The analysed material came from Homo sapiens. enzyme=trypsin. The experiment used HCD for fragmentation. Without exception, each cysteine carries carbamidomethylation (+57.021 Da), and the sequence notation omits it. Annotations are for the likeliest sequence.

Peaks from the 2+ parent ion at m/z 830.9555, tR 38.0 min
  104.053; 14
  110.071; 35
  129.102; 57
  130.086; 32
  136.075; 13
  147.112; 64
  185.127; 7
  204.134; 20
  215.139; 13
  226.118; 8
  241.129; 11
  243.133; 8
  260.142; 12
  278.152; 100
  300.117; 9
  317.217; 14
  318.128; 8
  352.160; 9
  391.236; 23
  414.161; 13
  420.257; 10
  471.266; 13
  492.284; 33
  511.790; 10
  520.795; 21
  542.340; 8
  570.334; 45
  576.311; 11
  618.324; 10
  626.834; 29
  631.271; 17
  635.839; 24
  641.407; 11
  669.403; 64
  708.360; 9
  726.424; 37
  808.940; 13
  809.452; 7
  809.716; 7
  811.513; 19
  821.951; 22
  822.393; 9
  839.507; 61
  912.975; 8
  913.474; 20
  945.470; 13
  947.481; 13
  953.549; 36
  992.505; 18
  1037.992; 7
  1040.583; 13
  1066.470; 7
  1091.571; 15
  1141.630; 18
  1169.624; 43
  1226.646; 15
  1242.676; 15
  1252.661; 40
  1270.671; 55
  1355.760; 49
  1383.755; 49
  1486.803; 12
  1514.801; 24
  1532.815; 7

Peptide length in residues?
16 residues long.

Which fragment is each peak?
y1 +K 147.11
y2 +M 278.15
y3 +I 391.24
y4 +T 492.28
y6 +SE 708.36
y7 +N 822.39
y9 +GI 992.51
y10 +V 1091.57
b5 471.27
b6 +V 570.33
b7 +V 669.40
b8 +G 726.42
b9 +I 839.51
b9++ 420.26
b10 +N 953.55
b11 +S 1040.58
b11++ 520.80
b12 +E 1169.62
b13 +T 1270.67
b13++ 635.84
b14 +I 1383.76
b15 +M 1514.80
y1-H2O 129.10
y1-NH3 130.09
y2-H2O 260.14
b2-NH3 241.13
b11-H2O++ 511.79
b12-H2O++ 576.31
b13-H2O 1252.66
b13-H2O++ 626.83
a6 542.34
a7 641.41
a9 811.51
a12 1141.63
a13 1242.68
a14 1355.76
a15 1486.80
precursor-H2O++ 821.95
internal-TI 215.14
internal-SET-H2O 300.12
internal-SET 318.13
immonium M 104.05

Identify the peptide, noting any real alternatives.
TRAAAVVGINSETIMK
Est. probability: 99%

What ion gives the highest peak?
m/z 278.152 is identified as y2, representing the last 2 residues (MK), charge 1+.